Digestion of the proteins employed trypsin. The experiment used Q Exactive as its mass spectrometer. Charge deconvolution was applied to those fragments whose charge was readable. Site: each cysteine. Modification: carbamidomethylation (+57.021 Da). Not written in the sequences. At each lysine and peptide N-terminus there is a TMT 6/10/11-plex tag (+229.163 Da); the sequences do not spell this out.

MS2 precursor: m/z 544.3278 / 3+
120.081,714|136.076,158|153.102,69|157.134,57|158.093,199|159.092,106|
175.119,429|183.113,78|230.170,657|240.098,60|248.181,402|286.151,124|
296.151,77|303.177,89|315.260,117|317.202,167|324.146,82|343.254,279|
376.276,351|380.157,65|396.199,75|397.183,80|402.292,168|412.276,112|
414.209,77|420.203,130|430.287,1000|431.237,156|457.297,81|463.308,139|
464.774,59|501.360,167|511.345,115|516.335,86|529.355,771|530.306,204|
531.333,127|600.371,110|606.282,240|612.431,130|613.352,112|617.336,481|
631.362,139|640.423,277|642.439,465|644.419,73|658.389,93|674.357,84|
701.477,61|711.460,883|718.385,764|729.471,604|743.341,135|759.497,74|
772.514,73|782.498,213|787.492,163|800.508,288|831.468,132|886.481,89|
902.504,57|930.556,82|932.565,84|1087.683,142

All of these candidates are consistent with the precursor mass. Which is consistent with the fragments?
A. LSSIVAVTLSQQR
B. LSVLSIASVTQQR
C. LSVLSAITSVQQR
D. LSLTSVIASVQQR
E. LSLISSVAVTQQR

C, i.e. LSVLSAITSVQQR.

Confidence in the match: 99%
Fragment matches: 175.12 = y1, 303.18 = y2, 431.24 = y3, 530.31 = y4, 617.34 = y5, 718.39 = y6, 831.47 = y7, 902.50 = y8, 343.25 = b1, 430.29 = b2, 529.36 = b3, 642.44 = b4, 729.47 = b5, 800.51 = b6, 158.09 = y1-NH3, 286.15 = y2-NH3, 414.21 = y3-NH3, 412.28 = b2-H2O, 511.35 = b3-H2O, 711.46 = b5-H2O, 782.50 = b6-H2O, 315.26 = a1, 402.29 = a2, 501.36 = a3, 701.48 = a5, 772.51 = a6, 230.17 = intact tag